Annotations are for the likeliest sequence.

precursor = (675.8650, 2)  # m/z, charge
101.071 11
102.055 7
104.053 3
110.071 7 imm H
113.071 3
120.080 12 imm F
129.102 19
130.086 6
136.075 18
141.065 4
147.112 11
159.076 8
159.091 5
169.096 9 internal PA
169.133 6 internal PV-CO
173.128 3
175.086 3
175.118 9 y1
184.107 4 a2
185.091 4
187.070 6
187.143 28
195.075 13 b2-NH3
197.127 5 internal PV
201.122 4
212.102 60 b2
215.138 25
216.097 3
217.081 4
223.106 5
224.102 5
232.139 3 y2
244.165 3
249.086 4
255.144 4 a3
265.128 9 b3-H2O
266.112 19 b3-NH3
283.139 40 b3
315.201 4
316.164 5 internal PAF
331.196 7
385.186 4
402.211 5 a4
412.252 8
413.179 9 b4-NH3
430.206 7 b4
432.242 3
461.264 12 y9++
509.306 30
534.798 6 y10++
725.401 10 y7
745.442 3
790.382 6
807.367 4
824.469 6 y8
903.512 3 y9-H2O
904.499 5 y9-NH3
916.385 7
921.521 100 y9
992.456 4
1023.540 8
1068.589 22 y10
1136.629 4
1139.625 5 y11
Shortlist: {"NPAFPVGSHVIGR": "99%"}
Modified residues: none | Precursor mass error: -3.7 ppm | Share of listed intensity explained: 58% | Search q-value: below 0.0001 | Measured neutral mass: 1349.715 Da | Residues whose order the peaks leave open: N1-P2, G7-I11

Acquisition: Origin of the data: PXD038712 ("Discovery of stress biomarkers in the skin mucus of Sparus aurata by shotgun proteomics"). Sample species: Sparus aurata. The digest was prepared with trypsin. Measured on Q Exactive.